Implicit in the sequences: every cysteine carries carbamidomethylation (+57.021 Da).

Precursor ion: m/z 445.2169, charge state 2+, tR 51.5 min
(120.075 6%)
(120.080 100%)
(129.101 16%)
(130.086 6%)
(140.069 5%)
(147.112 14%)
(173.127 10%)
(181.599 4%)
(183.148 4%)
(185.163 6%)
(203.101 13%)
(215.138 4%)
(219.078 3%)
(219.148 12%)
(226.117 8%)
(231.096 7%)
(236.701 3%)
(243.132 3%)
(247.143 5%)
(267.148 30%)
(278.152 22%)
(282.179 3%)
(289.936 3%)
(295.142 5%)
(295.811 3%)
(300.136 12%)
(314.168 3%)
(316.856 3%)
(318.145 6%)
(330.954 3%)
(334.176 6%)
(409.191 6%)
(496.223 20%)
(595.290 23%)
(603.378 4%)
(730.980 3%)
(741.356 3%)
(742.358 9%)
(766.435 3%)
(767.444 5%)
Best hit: FFVSMMK (99%)
PTMs: none | Molecular formula: C42H64N8O9S2 | Explained intensity: 73% | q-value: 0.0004 | Neutral mass: 888.419 Da
Ion assignments:
120.080 imm(F)
129.101 y1-H2O
130.086 y1-NH3
147.112 y1
219.078 internal SM
219.148 internal FV-CO
247.143 internal FV
267.148 a2
278.152 y2
295.142 b2
300.136 internal VSM-H2O
318.145 internal VSM
334.176 internal FVS
409.191 y3
496.223 y4
595.290 y5
742.358 y6

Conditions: The peptides come from proteins digested with trypsin. These are HCD spectra acquired on Orbitrap Fusion Lumos.